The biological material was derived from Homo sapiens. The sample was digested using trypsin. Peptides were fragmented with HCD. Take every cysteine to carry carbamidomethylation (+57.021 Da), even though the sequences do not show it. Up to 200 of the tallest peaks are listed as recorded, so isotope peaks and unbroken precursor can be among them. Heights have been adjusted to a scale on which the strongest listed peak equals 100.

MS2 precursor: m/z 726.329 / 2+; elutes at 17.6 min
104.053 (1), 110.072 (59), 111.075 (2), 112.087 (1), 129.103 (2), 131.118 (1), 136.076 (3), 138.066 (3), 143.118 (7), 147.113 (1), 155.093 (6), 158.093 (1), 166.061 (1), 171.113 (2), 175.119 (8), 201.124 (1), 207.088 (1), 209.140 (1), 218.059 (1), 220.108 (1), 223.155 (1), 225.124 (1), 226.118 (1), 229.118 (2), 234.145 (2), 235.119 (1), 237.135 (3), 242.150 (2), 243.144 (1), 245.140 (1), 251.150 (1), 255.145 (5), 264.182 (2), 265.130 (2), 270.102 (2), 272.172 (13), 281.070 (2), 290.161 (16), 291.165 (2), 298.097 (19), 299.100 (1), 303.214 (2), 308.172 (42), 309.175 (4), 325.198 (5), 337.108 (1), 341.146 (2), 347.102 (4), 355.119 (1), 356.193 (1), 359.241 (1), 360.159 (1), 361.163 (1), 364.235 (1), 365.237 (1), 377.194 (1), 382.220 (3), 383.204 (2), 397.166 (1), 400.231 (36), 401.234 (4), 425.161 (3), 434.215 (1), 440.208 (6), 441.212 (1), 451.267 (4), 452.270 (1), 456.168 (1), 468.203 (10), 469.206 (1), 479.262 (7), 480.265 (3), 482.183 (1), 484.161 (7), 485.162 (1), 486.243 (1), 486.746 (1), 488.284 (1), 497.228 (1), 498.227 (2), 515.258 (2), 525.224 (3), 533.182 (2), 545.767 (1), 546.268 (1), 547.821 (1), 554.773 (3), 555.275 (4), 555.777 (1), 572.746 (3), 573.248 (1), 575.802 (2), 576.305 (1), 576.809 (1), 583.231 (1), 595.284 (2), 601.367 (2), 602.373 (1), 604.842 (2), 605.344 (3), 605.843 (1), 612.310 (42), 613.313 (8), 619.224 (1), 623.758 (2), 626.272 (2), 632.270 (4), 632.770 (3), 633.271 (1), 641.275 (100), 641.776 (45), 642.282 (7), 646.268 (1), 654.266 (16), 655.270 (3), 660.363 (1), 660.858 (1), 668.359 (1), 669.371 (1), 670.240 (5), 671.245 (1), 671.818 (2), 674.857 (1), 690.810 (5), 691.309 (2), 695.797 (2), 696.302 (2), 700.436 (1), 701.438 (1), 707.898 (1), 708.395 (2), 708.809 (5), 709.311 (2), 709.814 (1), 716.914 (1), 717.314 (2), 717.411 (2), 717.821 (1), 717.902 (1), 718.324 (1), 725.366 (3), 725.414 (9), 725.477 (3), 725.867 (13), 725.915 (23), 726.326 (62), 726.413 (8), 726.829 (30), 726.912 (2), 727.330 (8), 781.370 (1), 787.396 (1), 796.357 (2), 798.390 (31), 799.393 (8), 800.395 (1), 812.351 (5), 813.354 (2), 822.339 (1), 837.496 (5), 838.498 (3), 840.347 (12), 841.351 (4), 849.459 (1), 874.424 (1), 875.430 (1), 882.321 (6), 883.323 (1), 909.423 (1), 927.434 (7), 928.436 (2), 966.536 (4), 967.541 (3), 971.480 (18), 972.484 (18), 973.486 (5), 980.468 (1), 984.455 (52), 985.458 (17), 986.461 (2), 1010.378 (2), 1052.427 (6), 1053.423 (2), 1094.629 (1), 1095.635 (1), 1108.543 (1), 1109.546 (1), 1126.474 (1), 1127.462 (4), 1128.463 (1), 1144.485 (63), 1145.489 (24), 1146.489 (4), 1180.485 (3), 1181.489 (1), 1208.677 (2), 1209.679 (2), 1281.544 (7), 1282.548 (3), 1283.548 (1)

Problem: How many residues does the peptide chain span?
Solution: Peptide length = 12 residues.

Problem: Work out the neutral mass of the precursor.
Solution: 1450.643 Da, from (m/z − 1.00728) × 2.

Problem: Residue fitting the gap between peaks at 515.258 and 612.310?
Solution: The gap comes to 97.052. The residue that fits is proline (P), residue mass 97.053.

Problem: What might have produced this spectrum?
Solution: {"AVHCGEWPDQPR": "99%"}

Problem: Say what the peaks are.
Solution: 110.072 -> imm. H, 111.075 -> imm. H iso1, 112.087 -> imm. R-NH3, 143.118 -> a2, 158.093 -> y1-NH3, 171.113 -> b2, 175.119 -> y1, 209.140 -> internal VH-CO, 218.059 -> internal CG, 226.118 -> internal QP, 237.135 -> internal VH, 255.145 -> y2-NH3, 270.102 -> internal HC-CO, 272.172 -> y2, 290.161 -> b3-H2O, 291.165 -> b3-H2O iso1, 298.097 -> internal HC, 299.100 -> internal HC iso1, 308.172 -> b3, 309.175 -> b3 iso1, 341.146 -> internal PDQ, 347.102 -> internal CGE, 355.119 -> internal HCG, 382.220 -> y3-H2O, 383.204 -> y3-NH3, 397.166 -> internal VHC, 400.231 -> y3, 401.234 -> y3 iso1, 440.208 -> a4, 441.212 -> a4 iso1, 468.203 -> b4, 469.206 -> b4 iso1, 484.161 -> internal HCGE, 485.162 -> internal HCGE iso1, 497.228 -> a5, 498.227 -> y4-NH3, 515.258 -> y4, 525.224 -> b5, 533.182 -> internal CGEW, 572.746 -> y9²⁺, 573.248 -> y9²⁺ iso1, 595.284 -> y5-NH3, 612.310 -> y5, 613.313 -> y5 iso1, 626.272 -> a6, 632.270 -> y10-H2O²⁺, 632.770 -> y10-H2O²⁺ iso1, 633.271 -> y10-H2O²⁺ iso2, 641.275 -> y10²⁺, 641.776 -> y10²⁺ iso1, 642.282 -> y10²⁺ iso2, 654.266 -> b6, 655.270 -> b6 iso1, 690.810 -> y11²⁺, 691.309 -> y11²⁺ iso1, 726.326 -> prec²⁺, 726.829 -> prec²⁺ iso1, 727.330 -> prec²⁺ iso2, 781.370 -> y6-NH3, 798.390 -> y6, 799.393 -> y6 iso1, 800.395 -> y6 iso2, 812.351 -> a7, 813.354 -> a7 iso1, 822.339 -> b7-H2O, 840.347 -> b7, 841.351 -> b7 iso1, 909.423 -> y7-H2O, 927.434 -> y7, 928.436 -> y7 iso1, 984.455 -> y8, 985.458 -> y8 iso1, 986.461 -> y8 iso2, 1052.427 -> b9, 1053.423 -> b9 iso1, 1126.474 -> y9-H2O, 1127.462 -> y9-NH3, 1128.463 -> y9-NH3 iso1, 1144.485 -> y9, 1145.489 -> y9 iso1, 1146.489 -> y9 iso2, 1180.485 -> b10, 1181.489 -> b10 iso1, 1281.544 -> y10, 1282.548 -> y10 iso1, 1283.548 -> y10 iso2

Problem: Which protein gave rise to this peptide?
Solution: Lysine-specific demethylase RSBN1L (RSBN1L, Q6PCB5), residues 592 to 603.

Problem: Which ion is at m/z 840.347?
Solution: The peak at m/z 840.347 is assigned to b7, which represents the first 7 residues (AVHCGEW), charge 1+.

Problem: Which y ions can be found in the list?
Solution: y1, y2, y3, y4, y5, y6, y7, y8, y9, y10 and y11.